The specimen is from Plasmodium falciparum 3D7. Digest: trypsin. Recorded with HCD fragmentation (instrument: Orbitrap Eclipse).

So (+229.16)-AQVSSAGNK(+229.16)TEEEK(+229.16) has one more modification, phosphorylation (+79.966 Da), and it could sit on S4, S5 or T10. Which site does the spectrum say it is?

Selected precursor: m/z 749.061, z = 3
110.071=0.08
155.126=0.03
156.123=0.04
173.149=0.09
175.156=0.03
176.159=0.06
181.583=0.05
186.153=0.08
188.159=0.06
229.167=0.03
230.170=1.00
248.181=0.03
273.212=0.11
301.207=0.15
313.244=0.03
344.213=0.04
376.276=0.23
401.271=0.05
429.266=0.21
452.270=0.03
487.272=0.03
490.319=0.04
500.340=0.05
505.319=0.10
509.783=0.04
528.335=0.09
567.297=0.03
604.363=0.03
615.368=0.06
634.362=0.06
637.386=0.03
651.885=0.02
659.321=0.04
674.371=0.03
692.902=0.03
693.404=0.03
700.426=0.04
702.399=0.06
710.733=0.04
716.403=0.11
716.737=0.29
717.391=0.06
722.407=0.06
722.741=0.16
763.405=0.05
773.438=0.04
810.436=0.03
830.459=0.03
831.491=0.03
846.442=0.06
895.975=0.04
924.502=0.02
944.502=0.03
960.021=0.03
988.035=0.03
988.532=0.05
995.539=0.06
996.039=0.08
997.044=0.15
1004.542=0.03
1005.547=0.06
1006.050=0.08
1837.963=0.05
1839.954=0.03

T10 accounts for b5 at 702.399, b6 at 773.438 and b8 at 944.502, which S5 cannot do. b4 at 615.368, b5 at 702.399 and b6 at 773.438 will fit T10 but will not fit S4. The modification lies on T10, hence (+229.16)-AQVSSAGNK(+229.16)T(+79.97)EEEK(+229.16).

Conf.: high, 99%
Assignments:
cleaved tag 230.17
a1 273.21
b1 301.21
y1 376.28
a2 401.27
b2 429.27
a3 500.34
y2 505.32
b3 528.34
b4 615.37
y3 634.36
b10-H3PO4^2 692.90
b10-H3PO4^2 isotope 693.40
b5 702.40
p-H3PO4^3 716.40
y4 763.41
b6 773.44
y11-H3PO4^2 810.44
b7 830.46
y5-H3PO4 846.44
b8 944.50